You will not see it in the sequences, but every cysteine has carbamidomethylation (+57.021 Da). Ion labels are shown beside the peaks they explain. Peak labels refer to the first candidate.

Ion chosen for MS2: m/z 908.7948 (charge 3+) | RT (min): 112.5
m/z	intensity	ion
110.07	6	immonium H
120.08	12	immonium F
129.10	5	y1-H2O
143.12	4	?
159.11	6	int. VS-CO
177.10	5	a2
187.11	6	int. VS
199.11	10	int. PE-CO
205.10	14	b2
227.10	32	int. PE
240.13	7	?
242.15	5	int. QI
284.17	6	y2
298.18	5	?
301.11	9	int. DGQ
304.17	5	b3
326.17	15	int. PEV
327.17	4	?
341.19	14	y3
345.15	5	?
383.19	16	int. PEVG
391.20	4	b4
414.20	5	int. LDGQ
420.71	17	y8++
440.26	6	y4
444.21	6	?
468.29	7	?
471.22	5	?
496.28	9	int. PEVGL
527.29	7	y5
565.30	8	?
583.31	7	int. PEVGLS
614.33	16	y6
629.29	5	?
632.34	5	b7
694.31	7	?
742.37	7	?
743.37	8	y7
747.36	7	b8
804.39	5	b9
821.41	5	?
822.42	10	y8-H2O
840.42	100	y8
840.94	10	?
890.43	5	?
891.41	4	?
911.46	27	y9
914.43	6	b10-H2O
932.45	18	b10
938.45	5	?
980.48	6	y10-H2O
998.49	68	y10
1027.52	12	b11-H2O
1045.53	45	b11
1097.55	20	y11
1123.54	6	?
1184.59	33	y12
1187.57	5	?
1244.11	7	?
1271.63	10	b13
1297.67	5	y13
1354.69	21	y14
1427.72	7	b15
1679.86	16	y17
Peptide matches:
1. FGVSAGLDGQIPEVGLSVSAPESSVGHK	99%
Modified residues: none
Theoretical neutral mass: 2723.3766 Da
Precursor error: -5.2 ppm
Share of listed intensity explained: 85%
Bond coverage: 22 of 27
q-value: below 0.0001
From protein: AHNAK nucleoprotein (Ahnak, E9Q616)
Residues: 316-343
Organism: Mus musculus
Neutral mass: 2723.363 Da
Order not shown by the fragments: F1-G2, A5-L7, P12-E13, H27-K28

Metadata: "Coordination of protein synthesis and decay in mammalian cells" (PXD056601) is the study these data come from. Sampled organism(s): Mus musculus. The study asks how changes in global protein synthesis rates alter protein degradation and dilution rates in mammalian cells. It combines live-cell imaging and modelling with label-free proteomics of mouse fibroblasts (NIH/3T3) and mouse embryonic stem cells (CGR8) treated with cycloheximide or DMSO vehicle. Digestion enzyme: trypsin. Acquired on Orbitrap Exploris 480 with HCD.